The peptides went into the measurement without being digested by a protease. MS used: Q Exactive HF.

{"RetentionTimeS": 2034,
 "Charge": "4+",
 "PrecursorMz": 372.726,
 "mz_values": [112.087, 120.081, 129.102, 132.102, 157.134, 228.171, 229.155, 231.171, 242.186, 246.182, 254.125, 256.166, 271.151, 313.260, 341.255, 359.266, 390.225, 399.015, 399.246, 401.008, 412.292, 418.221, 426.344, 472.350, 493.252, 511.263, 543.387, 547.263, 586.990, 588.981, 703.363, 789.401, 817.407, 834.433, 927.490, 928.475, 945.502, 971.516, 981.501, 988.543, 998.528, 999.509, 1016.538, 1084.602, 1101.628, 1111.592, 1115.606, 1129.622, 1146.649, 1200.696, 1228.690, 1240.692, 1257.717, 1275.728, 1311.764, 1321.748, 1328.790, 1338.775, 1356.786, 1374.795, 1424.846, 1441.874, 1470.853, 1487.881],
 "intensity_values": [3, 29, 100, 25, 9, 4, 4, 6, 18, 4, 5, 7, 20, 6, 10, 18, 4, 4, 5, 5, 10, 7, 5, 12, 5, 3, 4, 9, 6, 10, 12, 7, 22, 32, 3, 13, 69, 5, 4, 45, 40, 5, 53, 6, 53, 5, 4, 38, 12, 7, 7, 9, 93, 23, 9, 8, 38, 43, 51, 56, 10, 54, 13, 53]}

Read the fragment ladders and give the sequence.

The precursor ion at m/z 372.726 carries charge 4+, so its neutral mass is 1486.875 Da.

Reading the y ions from the C-terminus, with water plus a proton (19.018) as the start:
y1 132.102: +113.084 = L/I
y2 231.171: +99.069 = V
y3 359.266: +128.095 = K
y4 472.350: +113.084 = L/I
y5 543.387: +71.037 = A
Between the last y ion and the whole peptide (MH+): 944.50 = a gap of unknown composition

From the N-terminus, the b series, with one proton (1.007) as its origin:
b2 271.151: +270.144 = a mass that would fit N + R
b3 418.221: +147.070 = F
b4 547.263: +129.042 = E
b5 703.363: +156.100 = R
b6 817.407: +114.044 = N
b7 945.502: +128.095 = K
b8 1016.538: +71.036 = A
b9 1129.622: +113.084 = L/I
b10 1257.717: +128.095 = K
b11 1356.786: +99.069 = V
MH+ - H2O - last b ion: 113.09 = L/I

These steps get as far as [gap 270.144]FERNKALKVL, leaving the gaps open. Each L may be isoleucine.

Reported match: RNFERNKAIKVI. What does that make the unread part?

270.144 = RN (calculated 270.144)
The peptide's calculated mass is 1486.873 Da.

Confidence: very strong, 99%
Interpreted peaks:
m/z 132.102: y1
m/z 231.171: y2
m/z 359.266: y3
m/z 472.350: y4
m/z 543.387: y5
m/z 271.151: b2
m/z 418.221: b3
m/z 547.263: b4
m/z 703.363: b5
m/z 817.407: b6
m/z 945.502: b7
m/z 1016.538: b8
m/z 1129.622: b9
m/z 1257.717: b10
m/z 1356.786: b11
m/z 341.255: y3-H2O
m/z 254.125: b2-NH3
m/z 927.490: b7-H2O
m/z 928.475: b7-NH3
m/z 998.528: b8-H2O
m/z 999.509: b8-NH3
m/z 1240.692: b10-NH3
m/z 1338.775: b11-H2O
m/z 390.225: a3
m/z 988.543: a8
m/z 1101.628: a9
m/z 1328.790: a11
m/z 1487.881: p
m/z 228.171: KV internal
m/z 242.186: IK internal
m/z 399.246: RNK internal
m/z 412.292: AIKV internal
m/z 112.087: imm. R-NH3
m/z 120.081: imm. F